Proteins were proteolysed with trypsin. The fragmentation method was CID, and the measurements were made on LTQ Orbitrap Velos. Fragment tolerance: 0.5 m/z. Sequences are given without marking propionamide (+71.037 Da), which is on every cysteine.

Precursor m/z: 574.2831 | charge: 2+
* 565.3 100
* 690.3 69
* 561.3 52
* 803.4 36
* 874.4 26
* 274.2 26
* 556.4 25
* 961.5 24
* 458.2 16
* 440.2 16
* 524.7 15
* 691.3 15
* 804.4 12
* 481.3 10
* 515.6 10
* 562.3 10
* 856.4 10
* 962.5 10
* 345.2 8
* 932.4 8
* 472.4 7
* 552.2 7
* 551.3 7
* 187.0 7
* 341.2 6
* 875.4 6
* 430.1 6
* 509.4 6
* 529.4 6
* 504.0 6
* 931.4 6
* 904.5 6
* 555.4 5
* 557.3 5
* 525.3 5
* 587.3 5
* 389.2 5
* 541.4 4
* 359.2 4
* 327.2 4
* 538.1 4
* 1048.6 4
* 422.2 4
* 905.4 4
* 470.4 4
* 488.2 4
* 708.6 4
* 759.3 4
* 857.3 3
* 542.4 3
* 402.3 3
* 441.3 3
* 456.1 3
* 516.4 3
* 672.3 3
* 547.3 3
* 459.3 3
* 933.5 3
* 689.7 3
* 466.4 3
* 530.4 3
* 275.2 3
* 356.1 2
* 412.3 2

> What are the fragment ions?
274.2 y2, 389.2 y3, 561.3 y5, 690.3 y6, 803.4 y7, 402.3 y7 2+, 904.5 y8, 961.5 y9, 481.3 y9 2+, 1048.6 y10, 524.7 y10 2+, 187.0 b2, 345.2 b4, 458.2 b5, 587.3 b6, 759.3 b8, 874.4 b9, 672.3 y6-H2O, 327.2 b4-H2O, 440.2 b5-H2O, 856.4 b9-H2O, 565.3 precursor-H2O 2+, 441.3 b5-H2O M+1, 459.3 b5 M+1, 562.3 y5 M+1, 691.3 y6 M+1, 804.4 y7 M+1, 857.3 b9-H2O M+1, 875.4 b9 M+1, 905.4 y8 M+1, 962.5 y9 M+1

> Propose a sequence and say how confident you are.
VSGTIEGDDVR
Probability correct: 99%

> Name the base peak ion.
The ion observed at m/z 565.3 is precursor-H2O 2+. It represents the whole peptide after loss of water.